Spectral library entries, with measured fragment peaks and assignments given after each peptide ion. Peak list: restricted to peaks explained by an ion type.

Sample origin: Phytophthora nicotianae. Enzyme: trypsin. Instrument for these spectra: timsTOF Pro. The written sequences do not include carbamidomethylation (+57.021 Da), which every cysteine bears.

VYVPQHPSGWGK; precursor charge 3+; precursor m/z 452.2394
235.143 (8) a2
462.249 (4) internal VPQH
534.266 (3) y5
613.306 (5) y6-H2O
628.319 (3) y11^2+
631.324 (42) y6
750.373 (5) y7-H2O
768.381 (20) y7
878.430 (3) y8-H2O
879.399 (2) y8-NH3
891.432 (2) b8-NH3
896.443 (4) y8
993.492 (100) y9
1092.558 (18) y10
Assignment confidence: 99%

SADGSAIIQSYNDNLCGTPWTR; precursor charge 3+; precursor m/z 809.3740
439.205 (4) y7^2+
471.185 (13) b6-H2O
489.194 (10) b6
559.300 (89) y4
574.284 (6) a7
584.274 (11) b7-H2O
602.281 (70) b7
660.348 (9) y5
667.299 (16) y11^2+
697.354 (28) b8-H2O
715.361 (57) b8
717.369 (100) y6
843.419 (49) b9
877.402 (87) y7
930.448 (15) b10
990.479 (15) y8
1004.970 (6) y17^2+
1093.519 (4) b11
1104.521 (14) y9
1219.543 (15) y10
1316.563 (11) y11-NH3
1496.664 (18) y12
1531.727 (23) b15-H2O
1549.699 (73) b15
1566.659 (17) y13-NH3
1583.680 (42) y13
1693.742 (23) y14-H2O
1709.751 (8) b16
1711.746 (75) y14
1807.812 (18) y15-NH3
1824.836 (95) y15
1867.809 (15) b18
1937.913 (16) y16
2150.964 (8) b20
2250.031 (14) y20-H2O
Assignment confidence: 99%